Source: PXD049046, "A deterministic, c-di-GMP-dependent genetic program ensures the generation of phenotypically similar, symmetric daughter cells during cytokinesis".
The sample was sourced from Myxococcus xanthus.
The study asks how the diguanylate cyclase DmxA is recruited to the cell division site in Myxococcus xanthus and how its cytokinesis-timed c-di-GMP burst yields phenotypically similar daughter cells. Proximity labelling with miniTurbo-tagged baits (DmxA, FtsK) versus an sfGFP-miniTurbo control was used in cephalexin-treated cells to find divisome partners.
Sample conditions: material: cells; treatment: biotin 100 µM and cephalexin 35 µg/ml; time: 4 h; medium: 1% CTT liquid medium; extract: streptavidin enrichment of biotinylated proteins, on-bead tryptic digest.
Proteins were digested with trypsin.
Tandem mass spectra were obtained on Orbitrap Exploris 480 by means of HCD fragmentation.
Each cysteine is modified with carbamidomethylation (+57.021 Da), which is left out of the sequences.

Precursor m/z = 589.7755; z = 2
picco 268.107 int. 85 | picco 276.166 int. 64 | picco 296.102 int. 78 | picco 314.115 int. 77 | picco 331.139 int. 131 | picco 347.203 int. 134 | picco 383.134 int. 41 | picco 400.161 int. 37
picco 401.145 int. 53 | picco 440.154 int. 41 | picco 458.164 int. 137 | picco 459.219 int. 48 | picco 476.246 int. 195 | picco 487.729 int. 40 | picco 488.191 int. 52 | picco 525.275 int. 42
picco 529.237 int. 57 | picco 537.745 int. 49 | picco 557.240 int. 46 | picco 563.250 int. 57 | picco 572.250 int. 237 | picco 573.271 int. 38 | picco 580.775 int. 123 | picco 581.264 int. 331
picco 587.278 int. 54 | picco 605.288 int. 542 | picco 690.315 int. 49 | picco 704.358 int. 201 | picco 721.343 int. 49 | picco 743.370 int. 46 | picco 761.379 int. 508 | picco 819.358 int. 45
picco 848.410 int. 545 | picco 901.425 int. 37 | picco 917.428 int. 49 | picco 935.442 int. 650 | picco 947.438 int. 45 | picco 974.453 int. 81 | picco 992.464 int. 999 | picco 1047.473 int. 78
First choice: WGSSGVEEATR
Certainty: 0.99
Could also be: none close
Mods: none; Calculated mass: 1177.5364 Da; Share of listed intensity explained: 77%; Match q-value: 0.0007; From protein: Aldo/keto reductase (HNV28_03950, A0A7Y4IEB8); Protein positions: 33-43; Species: Myxococcus xanthus; Precursor neutral mass: 1177.536 Da; Peptide ends: one end was not made by the enzyme; Order not shown by the fragments: T10-R11
Annotation: y2 = 276.166, y3 = 347.203, y4 = 476.246, y5 = 605.288, y6 = 704.358, y7 = 761.379, y8 = 848.410, y9 = 935.442, y10 = 992.464, b3 = 331.139, y4-NH3 = 459.219, y5-H2O = 587.278, y7-H2O = 743.370, y9-H2O = 917.428, y10-H2O = 974.453, y10-H2O^2 = 487.729, b4-H2O = 400.161, precursor-H2O^2 = 580.775, precursor-NH3^2 = 581.264